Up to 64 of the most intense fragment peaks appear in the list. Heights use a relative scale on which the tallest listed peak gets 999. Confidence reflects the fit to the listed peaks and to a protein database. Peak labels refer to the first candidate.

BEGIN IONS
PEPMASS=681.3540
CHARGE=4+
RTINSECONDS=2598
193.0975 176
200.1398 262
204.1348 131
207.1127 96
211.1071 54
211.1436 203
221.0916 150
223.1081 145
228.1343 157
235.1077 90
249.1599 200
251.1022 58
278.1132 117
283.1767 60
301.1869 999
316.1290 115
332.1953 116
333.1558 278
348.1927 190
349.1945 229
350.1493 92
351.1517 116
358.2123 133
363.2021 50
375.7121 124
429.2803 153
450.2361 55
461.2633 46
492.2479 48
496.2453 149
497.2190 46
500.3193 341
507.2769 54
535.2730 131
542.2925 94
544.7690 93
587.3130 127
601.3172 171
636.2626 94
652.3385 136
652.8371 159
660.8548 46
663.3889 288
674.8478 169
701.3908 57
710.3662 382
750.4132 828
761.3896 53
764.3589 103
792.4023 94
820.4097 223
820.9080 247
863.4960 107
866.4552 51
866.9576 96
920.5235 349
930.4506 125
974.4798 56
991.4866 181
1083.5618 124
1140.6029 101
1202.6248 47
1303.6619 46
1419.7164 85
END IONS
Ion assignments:
204.1348 y2
301.1869 y3
429.2803 y4
500.3193 y5
663.3889 y6
332.1953 y6²⁺
750.4132 y7
375.7121 y7²⁺
863.4960 y8
920.5235 y9
542.2925 y10²⁺
1140.6029 y11
1303.6619 y12
652.3385 y12²⁺
761.3896 y14²⁺
866.4552 y16²⁺
228.1343 b2
991.4866 b9
496.2453 b9²⁺
544.7690 b10²⁺
601.3172 b11²⁺
674.8478 b12²⁺
450.2361 b12³⁺
1419.7164 b13
710.3662 b13²⁺
820.4097 b15²⁺
930.4506 b17²⁺
283.1767 y3-H2O
211.1071 b2-NH3
348.1927 b7-H2O²⁺
200.1398 a2
193.0975 GY-CO internal
207.1127 AY-CO internal
211.1436 PL internal
221.0916 GY internal
223.1081 SY-CO internal
235.1077 AY internal
251.1022 SY internal
278.1132 GYG internal
358.2123 PLF internal
363.2021 YAK internal
652.8371 y12²⁺+i
820.9080 b15²⁺+i
866.9576 y16²⁺+i
What it could be:
- LNKGDKGYDPLFAYGYGLSYAKPGK - 0.99
Modified residues: none; Formula: C128H188N30O36; Intensity explained: 79%; Cleavages seen: 16 of 24; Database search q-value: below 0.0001; Protein: Glucan 1,4-beta-glucosidase (CCNA_00839, A0A0H3C7X7); Taxon: Caulobacter vibrioides; Neutral mass: 2721.387 Da; Order not fixed by the main ion series: L1-N2, K3-D9, G24-K25

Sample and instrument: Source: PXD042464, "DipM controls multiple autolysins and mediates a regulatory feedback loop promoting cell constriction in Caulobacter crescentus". Sample species: Caulobacter vibrioides. The sample: strain: NA1000 derivative; material: cells; extract: anti-FLAG co-immunoprecipitation after formaldehyde crosslinking. Proteins were proteolysed with trypsin. The fragmentation method was HCD, and the measurements were made on Q Exactive Plus.